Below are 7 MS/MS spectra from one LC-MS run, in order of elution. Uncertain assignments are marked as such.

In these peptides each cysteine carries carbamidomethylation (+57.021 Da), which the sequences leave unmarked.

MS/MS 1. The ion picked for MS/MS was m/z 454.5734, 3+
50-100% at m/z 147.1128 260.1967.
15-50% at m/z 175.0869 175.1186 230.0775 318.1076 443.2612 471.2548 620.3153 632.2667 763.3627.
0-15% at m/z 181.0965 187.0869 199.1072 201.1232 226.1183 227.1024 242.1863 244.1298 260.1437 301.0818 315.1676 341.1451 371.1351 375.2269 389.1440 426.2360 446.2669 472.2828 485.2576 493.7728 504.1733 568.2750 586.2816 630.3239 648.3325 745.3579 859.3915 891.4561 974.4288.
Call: unassigned

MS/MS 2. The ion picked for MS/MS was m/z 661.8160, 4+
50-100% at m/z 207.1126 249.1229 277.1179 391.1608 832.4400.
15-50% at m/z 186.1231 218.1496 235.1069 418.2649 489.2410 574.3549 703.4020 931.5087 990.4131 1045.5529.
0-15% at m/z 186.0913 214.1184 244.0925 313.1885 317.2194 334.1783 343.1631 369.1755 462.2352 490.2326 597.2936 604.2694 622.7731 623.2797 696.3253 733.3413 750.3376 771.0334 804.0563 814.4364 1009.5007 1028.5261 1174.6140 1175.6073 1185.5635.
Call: no reliable match
A peptide near this m/z would explain some peaks: FENVEEGVTVAK (2+), giving 218.1496 [y2+], 277.1179 [b2+], 317.2194 [y3+], 391.1608 [b3+], 418.2649 [y4+], 490.2326 [b4+], 574.3549 [y6+], 703.4020 [y7+], 832.4400 [y8+], 931.5087 [y9+], 1045.5529 [y10+]

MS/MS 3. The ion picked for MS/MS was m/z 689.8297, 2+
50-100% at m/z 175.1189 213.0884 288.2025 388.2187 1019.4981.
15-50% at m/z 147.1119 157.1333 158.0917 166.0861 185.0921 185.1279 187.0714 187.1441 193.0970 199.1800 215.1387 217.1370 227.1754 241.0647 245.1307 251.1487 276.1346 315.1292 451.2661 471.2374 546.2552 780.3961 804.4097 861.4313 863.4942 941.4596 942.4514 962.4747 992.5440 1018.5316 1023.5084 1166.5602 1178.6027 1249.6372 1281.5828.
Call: no peptide assigned

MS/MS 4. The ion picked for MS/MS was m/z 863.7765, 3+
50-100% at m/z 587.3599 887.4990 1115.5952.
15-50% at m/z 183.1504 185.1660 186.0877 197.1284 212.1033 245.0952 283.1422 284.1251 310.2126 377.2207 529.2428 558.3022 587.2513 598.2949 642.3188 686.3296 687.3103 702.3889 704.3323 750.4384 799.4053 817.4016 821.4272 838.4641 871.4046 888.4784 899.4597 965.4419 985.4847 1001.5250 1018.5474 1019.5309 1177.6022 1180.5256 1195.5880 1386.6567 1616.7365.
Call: NAPADGYTVLLASNSPMSVNPIVMK, probability 0.90
Peak annotations: 186.0877 [b2+], 283.1422 [b3+], 284.1251 [PAD internal], 310.2126 [PIV internal], 377.2207 [y3+], 529.2428 [PMSVN internal], 558.3022 [y10++], 587.3599 [y5+], 871.4046 [b9-H2O+], 887.4990 [y8+], 1001.5250 [y9-NH3+], 1018.5474 [y9+], 1115.5952 [b11+], 1386.6567 [y13-NH3+]

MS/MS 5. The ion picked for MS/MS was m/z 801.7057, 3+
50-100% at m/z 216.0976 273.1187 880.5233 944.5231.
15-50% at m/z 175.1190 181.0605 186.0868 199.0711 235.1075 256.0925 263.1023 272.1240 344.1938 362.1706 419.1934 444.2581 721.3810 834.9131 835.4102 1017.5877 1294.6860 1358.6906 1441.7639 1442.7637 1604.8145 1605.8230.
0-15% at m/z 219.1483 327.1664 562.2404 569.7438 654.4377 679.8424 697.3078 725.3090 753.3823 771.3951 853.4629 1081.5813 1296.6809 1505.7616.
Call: unknown
A peptide near this m/z would explain some peaks: SQGVDFVYFGGYHPEM[Oxidation]GLLLR (3+), giving 175.1190 [y1+], 216.0976 [b2+], 273.1187 [b3+], 944.5231 [y8+], 1081.5813 [y9+], 1358.6906 [y12+], 1505.7616 [y13+]

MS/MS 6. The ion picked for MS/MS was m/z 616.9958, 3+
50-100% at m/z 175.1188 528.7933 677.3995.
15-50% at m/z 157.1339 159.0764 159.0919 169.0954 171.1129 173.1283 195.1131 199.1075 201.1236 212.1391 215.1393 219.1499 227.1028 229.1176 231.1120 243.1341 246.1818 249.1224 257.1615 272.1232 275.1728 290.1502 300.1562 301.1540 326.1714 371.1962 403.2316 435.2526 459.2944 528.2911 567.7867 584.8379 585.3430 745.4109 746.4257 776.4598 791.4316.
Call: unassigned

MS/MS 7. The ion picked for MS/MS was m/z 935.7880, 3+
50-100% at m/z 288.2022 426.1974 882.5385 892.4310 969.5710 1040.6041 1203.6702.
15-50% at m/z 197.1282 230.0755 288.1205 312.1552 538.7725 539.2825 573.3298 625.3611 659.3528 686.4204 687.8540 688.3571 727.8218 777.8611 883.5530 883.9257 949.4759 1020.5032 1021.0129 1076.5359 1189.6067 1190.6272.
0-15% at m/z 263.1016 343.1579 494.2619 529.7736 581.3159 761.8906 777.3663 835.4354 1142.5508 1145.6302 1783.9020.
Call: not identified

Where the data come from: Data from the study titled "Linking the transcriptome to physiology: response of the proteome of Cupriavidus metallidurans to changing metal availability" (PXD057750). The sample under study is from Cupriavidus metallidurans CH34. The sample: medium: Tris-buffered mineral salt medium with sodium gluconate. Cleavage enzyme: trypsin. Tandem mass spectra were obtained on Orbitrap Exploris 480 by means of HCD fragmentation.